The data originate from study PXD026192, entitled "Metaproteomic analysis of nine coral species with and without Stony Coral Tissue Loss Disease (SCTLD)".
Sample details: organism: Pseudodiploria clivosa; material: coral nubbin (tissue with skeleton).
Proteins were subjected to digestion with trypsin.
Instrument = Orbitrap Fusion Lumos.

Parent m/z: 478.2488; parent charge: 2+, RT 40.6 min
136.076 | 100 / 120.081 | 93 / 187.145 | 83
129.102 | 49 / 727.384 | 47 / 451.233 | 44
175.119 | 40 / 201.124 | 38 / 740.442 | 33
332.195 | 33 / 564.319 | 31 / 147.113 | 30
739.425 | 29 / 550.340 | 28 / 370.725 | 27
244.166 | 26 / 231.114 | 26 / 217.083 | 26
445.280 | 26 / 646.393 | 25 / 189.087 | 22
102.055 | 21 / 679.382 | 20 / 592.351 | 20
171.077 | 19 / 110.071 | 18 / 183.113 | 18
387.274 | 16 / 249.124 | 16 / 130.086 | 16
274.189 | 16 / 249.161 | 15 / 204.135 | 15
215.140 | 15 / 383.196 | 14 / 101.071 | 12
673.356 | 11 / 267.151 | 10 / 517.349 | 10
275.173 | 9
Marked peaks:
- y1, 147.113
- y2, 204.135
- y3, 275.173
- y4, 332.195
- y5, 445.280
- y6, 592.351
- y7, 739.425
- b2, 217.083
- y1-H2O, 129.102
- y1-NH3, 130.086
- a2, 189.087
- immonium F, 120.081
Candidate: TDFFIGAGK
Estimated confidence: very strong
PTMs: none
Molecular formula: C45H66N10O13
Share of listed intensity explained: 32%
Observed mass: 954.483 Da
Residues the ladder does not order: T1-D2